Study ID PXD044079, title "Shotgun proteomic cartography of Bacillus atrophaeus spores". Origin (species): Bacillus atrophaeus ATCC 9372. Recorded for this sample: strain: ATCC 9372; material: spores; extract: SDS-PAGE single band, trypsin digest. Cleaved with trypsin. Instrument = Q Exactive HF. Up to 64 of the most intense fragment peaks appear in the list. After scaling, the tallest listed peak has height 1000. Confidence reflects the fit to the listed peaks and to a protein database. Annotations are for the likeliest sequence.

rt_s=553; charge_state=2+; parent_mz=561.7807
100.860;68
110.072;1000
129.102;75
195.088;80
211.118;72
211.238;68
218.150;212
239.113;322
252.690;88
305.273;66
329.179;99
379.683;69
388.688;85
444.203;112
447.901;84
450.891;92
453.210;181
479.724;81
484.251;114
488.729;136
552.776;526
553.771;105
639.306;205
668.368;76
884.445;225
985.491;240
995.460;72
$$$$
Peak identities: 218.150 = y2 | 484.251 = y4 | 668.368 = y6 | 884.445 = y8 | 985.491 = y9 | 239.113 = b2 | 639.306 = b6 | 388.688 = b7++ | 453.210 = b8++ | 488.729 = b9++ | 129.102 = y1-H2O | 329.179 = y3-H2O | 379.683 = b7-H2O++ | 444.203 = b8-H2O++ | 479.724 = b9-H2O++ | 211.118 = a2 | 552.776 = precursor-H2O++ | 110.072 = imm H
Likeliest peptide: HTSELAHEAK
Assignment confidence: 99%
Elemental formula: C47H75N15O17
Intensity explained: 84%
Cleavages seen: 7 of 9
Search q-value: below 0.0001
Protein match: serine-type D-Ala-D-Ala carboxypeptidase (BATR1942_10020, A0ABM5LYH5)
Protein positions: 29-38
Protein's organism: Bacillus atrophaeus
Observed mass: 1121.547 Da
Residues whose order the peaks leave open: S3-E4, L5-A6